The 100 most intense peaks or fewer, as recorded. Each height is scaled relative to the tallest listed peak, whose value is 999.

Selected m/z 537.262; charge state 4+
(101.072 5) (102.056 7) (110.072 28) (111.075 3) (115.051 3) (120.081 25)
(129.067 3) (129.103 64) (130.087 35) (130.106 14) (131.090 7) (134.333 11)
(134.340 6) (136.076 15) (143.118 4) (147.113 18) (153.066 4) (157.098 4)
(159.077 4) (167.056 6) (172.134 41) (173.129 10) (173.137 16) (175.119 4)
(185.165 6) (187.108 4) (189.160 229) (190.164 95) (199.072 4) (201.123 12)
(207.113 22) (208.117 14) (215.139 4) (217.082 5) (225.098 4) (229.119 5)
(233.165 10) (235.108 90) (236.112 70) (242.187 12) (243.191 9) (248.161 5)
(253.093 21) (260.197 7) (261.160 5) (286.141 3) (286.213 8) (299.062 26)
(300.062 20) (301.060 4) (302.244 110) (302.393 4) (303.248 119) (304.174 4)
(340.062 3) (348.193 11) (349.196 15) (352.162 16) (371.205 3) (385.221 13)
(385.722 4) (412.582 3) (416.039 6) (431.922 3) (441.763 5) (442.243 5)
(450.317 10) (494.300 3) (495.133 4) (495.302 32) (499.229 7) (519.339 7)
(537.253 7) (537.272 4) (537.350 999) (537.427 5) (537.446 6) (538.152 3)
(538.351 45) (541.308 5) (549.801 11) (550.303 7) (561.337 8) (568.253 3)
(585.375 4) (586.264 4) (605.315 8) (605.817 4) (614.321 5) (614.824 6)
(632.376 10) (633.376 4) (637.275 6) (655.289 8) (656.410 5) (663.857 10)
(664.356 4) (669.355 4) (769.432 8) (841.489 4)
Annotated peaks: 129.103 = y1-H2O; 130.087 = y1-NH3; 110.072 = Imm-H; 120.081 = Imm-F; 253.093 = b2; 147.113 = y1; 352.162 = b3; 130.106 = y1-H2O+i; 385.221 = y6^2; 549.801 = y9^2; 632.376 = y5; 663.857 = y11^2; 655.289 = b6-H2O; 605.315 = y10-H2O^2; 561.337 = y4; 769.432 = y6; 102.056 = Imm-E; 550.303 = y9^2+i; 131.090 = y1-NH3+i; 499.229 = b4; 614.824 = y10^2+i; 614.321 = y10^2; 441.763 = y7^2; 248.161 = y2; 225.098 = a2; 664.356 = y11^2+i; 633.376 = y5+i; 385.722 = y6^2+i; 586.264 = b5; 605.817 = y10-H2O^2+i; 111.075 = Imm-H+i; 568.253 = b5-H2O
What it could be:
* DHVFSSM(+15.99)VESELHAAK(+114.04)TK 0.99
Modified residues: oxidation on M7 and a diglycine remnant of ubiquitin on K16
Calculated mass: 2145.0161 Da
Explained intensity: 14%
Bonds covered: 13 of 17
Precursor neutral mass: 2145.019 Da

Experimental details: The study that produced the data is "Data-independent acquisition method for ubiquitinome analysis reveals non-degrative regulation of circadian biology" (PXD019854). The origin of the sample is Homo sapiens. Sample conditions: strain: U2OS; material: cells; treatment: MG132 (proteasome inhibitor); dose: 10 µM; time: 4 h; medium: DMEM with 10% fetal bovine serum; extract: diGly (K-ε-GG) antibody enrichment; fraction: pool P1. For digestion, trypsin was used. The mass spectrometer used was Q Exactive, with HCD as the fragmentation method.